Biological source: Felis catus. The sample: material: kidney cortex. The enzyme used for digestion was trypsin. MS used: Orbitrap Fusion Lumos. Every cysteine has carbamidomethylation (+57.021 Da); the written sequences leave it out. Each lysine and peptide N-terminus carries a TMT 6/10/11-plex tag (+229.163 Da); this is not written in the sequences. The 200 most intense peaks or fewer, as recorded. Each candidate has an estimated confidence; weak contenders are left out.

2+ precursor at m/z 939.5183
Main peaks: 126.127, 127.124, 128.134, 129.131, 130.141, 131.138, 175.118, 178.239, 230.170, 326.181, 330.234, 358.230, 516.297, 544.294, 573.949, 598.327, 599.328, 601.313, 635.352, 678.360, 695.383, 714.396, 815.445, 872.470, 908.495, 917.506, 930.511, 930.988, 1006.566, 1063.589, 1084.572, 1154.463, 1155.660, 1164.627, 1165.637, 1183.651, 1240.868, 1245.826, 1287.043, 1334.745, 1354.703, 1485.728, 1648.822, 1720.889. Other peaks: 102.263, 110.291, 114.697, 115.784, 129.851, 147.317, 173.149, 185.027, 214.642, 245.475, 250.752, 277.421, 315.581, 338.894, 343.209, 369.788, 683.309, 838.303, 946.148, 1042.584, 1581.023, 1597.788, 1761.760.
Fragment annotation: [(175.118, "y1 +R"), (343.209, "y3 +PA"), (598.327, "y6 +PGT"), (695.383, "y7 +P"), (1006.566, "y10 +PTL"), (1063.589, "y11 +G"), (1164.627, "y12 +T"), (1334.745, "y14 +GL"), (358.230, "b1 +Q"), (544.294, "b3 +GE"), (601.313, "b4 +G"), (714.396, "b5 +L"), (815.445, "b6 +T"), (872.470, "b7 +G"), (1183.651, "b10 +PTL"), (326.181, "y3-NH3"), (678.360, "y7-NH3"), (330.234, "a1"), (516.297, "a3"), (1155.660, "a10"), (930.511, "prec-H2O(2+)"), (230.170, "whole tag"), (126.127, "tag reporter"), (127.124, "tag reporter"), (128.134, "tag reporter"), (129.131, "tag reporter"), (130.141, "tag reporter"), (131.138, "tag reporter"), (1165.637, "y12 iso1")]
Best match: QGEGLTGPTLPPGTPAR (firm, 99%)
Molecular formula: C79[13C]4H137N22[15N]O26; Monoisotopic mass: 1877.0210 Da; Cleavages seen: 10 of 16; Protein's organism: Felis catus